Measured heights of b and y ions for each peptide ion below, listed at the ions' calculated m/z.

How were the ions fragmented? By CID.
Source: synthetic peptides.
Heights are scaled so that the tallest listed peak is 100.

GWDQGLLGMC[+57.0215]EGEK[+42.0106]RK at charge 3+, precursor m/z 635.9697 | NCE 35
244.108 15 = b2
359.135 5 = b3
474.732 1 = y7(2+)
487.194 3 = b4
540.252 2 = y8(2+)
544.215 1 = b5
568.763 29 = y9(2+)
625.305 20 = y10(2+)
657.299 2 = b6
681.847 9 = y11(2+)
710.358 30 = y12(2+)
770.383 5 = b7
774.387 19 = y13(2+)
831.901 100 = y14(2+)
880.398 1 = b15(2+)

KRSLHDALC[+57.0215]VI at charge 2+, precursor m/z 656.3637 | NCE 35
391.201 3 = y3
404.725 1 = b7(2+)
461.267 3 = b8(2+)
485.319 2 = b4
541.282 24 = b9(2+)
575.322 3 = y5
590.816 100 = b10(2+)
592.316 9 = y10(2+)
622.378 8 = b5
737.405 18 = b6
808.442 4 = b7
827.408 2 = y7
921.526 11 = b8

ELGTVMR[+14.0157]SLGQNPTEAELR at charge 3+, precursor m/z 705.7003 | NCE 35
243.134 3 = b2
288.203 11 = y2
300.155 3 = b3
359.690 1 = y6(2+)
401.203 1 = b4
408.217 46 = y7(2+)
417.246 7 = y3
444.734 1 = b8(2+)
465.238 18 = y8(2+)
488.283 22 = y4
500.271 4 = b5
501.276 5 = b9(2+)
529.267 5 = y9(2+)
529.787 6 = b10(2+)
557.778 12 = y10(2+)
593.816 14 = b11(2+)
614.320 6 = y11(2+)
617.325 14 = y5
631.312 3 = b6
650.838 26 = b12(2+)
657.836 7 = y12(2+)
718.373 13 = y6
742.894 7 = y13(2+)
749.888 3 = b14(2+)
801.429 9 = b7
808.415 21 = y14(2+)
814.409 7 = b15(2+)
815.426 100 = y7
849.928 8 = b16(2+)
857.949 31 = y15(2+)
888.461 3 = b8
908.473 9 = y16(2+)
914.449 8 = b17(2+)
929.469 30 = y8
936.983 68 = y17(2+)
970.991 2 = b18(2+)
993.525 2 = y18(2+)
1001.545 11 = b9
1057.527 3 = y9
1058.566 6 = b10
1114.549 14 = y10
1186.625 7 = b11
1300.668 8 = b12

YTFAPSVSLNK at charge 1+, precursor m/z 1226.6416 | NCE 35
412.187 5 = b3
461.272 20 = y4
483.224 4 = b4
560.340 8 = y5
580.277 4 = b5
647.372 7 = y6
667.309 2 = b6
744.425 100 = y7
766.377 5 = b7
815.462 30 = y8
853.409 3 = b8
962.531 19 = y9
966.493 6 = b9
1063.578 5 = y10
1080.536 6 = b10

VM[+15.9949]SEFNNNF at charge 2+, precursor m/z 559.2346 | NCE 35
166.086 29 = y1
247.111 10 = b2
280.129 24 = y2
334.143 10 = b3
394.172 62 = y3
463.186 81 = b4
508.215 71 = y4
610.254 100 = b5
655.283 33 = y5
724.297 67 = b6
784.326 10 = y6
838.340 43 = b7
871.358 10 = y7
952.383 91 = b8

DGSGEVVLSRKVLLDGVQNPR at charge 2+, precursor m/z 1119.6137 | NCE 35
670.363 100 = y6
741.431 1 = y13(2+)
785.390 4 = y7
897.041 13 = y16(2+)
898.474 3 = y8
927.010 2 = b18(2+)
984.031 2 = b19(2+)
990.073 1 = y18(2+)
1000.506 3 = b10
1011.558 5 = y9
1032.558 1 = b20(2+)
1033.589 3 = y19(2+)
1062.100 95 = y20(2+)
1110.627 10 = y10
1128.601 2 = b11
1227.669 2 = b12
1238.722 6 = y11
1340.753 1 = b13
1453.837 28 = b14
1568.864 78 = b15
1853.013 1 = b18
1967.056 3 = b19

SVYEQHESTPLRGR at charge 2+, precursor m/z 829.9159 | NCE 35
350.171 11 = b3
388.242 3 = y3
393.733 3 = y7(2+)
437.190 2 = b7(2+)
479.214 11 = b4
526.783 21 = y9(2+)
531.230 2 = b9(2+)
590.813 98 = y10(2+)
598.378 24 = y5
607.272 10 = b5
655.334 21 = y11(2+)
699.426 22 = y6
714.349 16 = b12(2+)
736.866 21 = y12(2+)
742.860 44 = b13(2+)
744.331 40 = b6
786.458 100 = y7
873.374 95 = b7
915.501 16 = y8
960.406 17 = b8
1052.560 11 = y9
1061.453 19 = b9
1158.506 2 = b10
1271.590 5 = b11
1427.691 19 = b12
1484.713 36 = b13